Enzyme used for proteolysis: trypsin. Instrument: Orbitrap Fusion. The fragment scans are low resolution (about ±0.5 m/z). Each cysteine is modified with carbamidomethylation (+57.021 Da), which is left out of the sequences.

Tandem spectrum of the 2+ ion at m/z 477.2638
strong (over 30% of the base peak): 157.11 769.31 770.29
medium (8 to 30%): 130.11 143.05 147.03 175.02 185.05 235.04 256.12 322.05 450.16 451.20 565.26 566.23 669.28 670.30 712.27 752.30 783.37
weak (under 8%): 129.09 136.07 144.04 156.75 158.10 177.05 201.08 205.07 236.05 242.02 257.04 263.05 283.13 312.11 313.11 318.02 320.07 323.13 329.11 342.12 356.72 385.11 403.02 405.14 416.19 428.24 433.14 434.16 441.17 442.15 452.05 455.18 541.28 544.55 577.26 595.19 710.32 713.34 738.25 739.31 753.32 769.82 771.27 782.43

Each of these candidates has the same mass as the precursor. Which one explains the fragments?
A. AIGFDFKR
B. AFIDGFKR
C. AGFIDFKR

AIGFDFKR, choice A.

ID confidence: 0.99
Peak identities:
y1	175.02
y3	450.16
y4	565.26
y5	712.27
y6	769.31
b2	185.05
b3	242.02
y6-NH3	752.30
a2	157.11
y3 M+1	451.20
y5 M+1	713.34